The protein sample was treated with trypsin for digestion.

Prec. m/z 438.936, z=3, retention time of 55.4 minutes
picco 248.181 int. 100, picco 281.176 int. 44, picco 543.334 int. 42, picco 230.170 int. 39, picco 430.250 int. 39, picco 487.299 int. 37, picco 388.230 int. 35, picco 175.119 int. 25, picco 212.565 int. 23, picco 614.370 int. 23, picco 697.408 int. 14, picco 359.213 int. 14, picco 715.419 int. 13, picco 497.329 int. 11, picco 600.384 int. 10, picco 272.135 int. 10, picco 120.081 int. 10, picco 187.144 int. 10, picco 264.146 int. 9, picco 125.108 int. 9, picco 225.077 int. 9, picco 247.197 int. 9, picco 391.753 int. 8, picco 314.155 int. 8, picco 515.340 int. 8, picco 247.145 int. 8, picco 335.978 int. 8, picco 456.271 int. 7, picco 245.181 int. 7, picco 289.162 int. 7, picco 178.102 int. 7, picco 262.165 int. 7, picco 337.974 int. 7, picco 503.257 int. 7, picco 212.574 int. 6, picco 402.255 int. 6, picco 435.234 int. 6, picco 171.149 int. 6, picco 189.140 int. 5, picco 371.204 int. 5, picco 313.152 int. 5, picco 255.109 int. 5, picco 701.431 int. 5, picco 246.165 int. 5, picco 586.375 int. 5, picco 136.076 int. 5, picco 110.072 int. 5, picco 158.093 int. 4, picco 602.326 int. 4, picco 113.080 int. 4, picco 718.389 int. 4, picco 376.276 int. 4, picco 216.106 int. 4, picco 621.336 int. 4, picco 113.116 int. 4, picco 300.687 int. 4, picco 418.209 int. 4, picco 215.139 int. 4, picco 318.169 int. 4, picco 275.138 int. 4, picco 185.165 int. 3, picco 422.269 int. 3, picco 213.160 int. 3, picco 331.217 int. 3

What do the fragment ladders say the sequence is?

The 3+ precursor at m/z 438.936 corresponds to a neutral mass of 1313.786 Da.

y series | from C-terminus | start H2O + H+ (19.018):
y1 175.119: +156.101 = R
y2 289.162: +114.043 = N
y3 388.230: +99.068 = V
y4 487.299: +99.069 = V
y5 600.384: +113.085 = L/I
y6 701.431: +101.047 = T
Interval from the last y ion to the full peptide (MH+): 613.36 = an unresolved gap

With a proton (1.007) as the starting point, the b ladder from the N-terminus reads:
b1 359.213: +358.206 = E with the terminal +229.16
b2 430.250: +71.037 = A
b3 543.334: +113.084 = L/I
b4 614.370: +71.036 = A
b5 715.419: +101.049 = T

The matched sequence, [+229.1629]-EALATLVVNR, has a theoretical mass of 1313.787 Da. These steps cannot tell L from I.

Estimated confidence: 0.99
Marked peaks: 158.093: y1-17; 175.119: y1; 230.170: cleaved tag; 272.135: y2-17; 289.162: y2; 331.217: a1; 359.213: b1; 371.204: y3-17; 388.230: y3; 402.255: a2; 430.250: b2; 487.299: y4; 515.340: a3; 543.334: b3; 586.375: a4; 600.384: y5; 614.370: b4; 697.408: b5-18; 701.431: y6; 715.419: b5